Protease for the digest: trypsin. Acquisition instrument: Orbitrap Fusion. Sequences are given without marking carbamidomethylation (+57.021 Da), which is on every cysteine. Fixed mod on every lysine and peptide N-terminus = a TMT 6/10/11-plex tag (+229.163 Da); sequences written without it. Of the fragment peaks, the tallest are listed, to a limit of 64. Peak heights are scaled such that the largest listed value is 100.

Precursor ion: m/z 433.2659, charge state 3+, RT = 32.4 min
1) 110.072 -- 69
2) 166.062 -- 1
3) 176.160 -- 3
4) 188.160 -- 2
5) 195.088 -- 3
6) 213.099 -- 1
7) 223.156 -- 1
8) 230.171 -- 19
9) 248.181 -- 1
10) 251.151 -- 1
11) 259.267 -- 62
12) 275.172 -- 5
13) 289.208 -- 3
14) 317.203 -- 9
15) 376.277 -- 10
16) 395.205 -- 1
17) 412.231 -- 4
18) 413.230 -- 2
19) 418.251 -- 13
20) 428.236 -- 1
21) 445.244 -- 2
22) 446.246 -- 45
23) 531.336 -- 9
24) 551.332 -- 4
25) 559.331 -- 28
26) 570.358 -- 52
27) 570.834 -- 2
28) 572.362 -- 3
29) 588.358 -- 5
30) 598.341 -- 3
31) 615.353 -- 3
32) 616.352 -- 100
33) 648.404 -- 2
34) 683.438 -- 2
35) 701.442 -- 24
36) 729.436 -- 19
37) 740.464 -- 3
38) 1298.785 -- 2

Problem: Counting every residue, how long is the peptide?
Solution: The peptide has 8 residues.

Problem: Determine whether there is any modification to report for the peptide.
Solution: Yes - deamidation on N2.

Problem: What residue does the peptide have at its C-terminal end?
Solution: Lysine [K].

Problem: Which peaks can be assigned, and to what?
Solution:
110.07	immonium H
230.17	cleaved tag
251.15	b2²⁺
376.28	y1
570.36	y3
615.35	b4
683.44	y4
740.46	y5

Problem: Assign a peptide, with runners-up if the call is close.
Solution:
1. RN(deam)GGIGHK [0.90]

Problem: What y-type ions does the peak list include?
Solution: y1, y3, y4 and y5.

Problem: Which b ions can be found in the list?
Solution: b2 and b4.